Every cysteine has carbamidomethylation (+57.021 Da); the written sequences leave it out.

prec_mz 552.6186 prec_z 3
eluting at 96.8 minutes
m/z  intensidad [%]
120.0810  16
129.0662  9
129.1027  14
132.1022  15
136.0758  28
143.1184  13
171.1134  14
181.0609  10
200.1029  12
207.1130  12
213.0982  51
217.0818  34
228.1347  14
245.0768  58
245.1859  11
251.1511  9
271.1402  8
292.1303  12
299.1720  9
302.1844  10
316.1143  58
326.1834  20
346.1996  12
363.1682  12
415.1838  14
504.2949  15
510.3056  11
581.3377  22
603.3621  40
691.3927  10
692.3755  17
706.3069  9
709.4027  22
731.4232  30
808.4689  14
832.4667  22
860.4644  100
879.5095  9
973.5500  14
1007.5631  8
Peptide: DEAVAYGAAVQAAILHG
Assignment confidence: very high
Mods: none
Precursor mass error: +1.5 ppm
Explained intensity: 60%
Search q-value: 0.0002
Observed mass: 1654.834 Da
Interpreted peaks: 316.1143 (b3); 245.0768 (b2); 213.0982 (y2); 217.0818 (a2); 136.0758 (Y immonium); 581.3377 (y6); 709.4027 (y7); 326.1834 (y3); 692.3755 (y7-NH3); 171.1134 (internal-AV); 415.1838 (b4); 808.4689 (y8); 228.1347 (internal-VQ); 143.1184 (internal-AV-CO); 292.1303 (internal-AYG); 363.1682 (internal-AYGA); 200.1029 (internal-QA); 510.3056 (y5); 299.1720 (internal-AVQ); 879.5095 (y9); 251.1511 (internal-LH); 706.3069 (b7); 129.0662 (internal-GA); 1007.5631 (y11); 271.1402 (internal-QAA)

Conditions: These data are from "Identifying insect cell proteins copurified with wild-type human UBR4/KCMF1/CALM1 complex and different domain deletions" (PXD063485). This one is from Trichoplusia ni. The sample: strain: High Five cells; material: purified recombinant human UBR4/KCMF1/CALM1 complex with copurified insect proteins; extract: HisTrap affinity and size-exclusion purification. Cleaved with Asp-N. Instrument and fragmentation method: Orbitrap Exploris 480, HCD.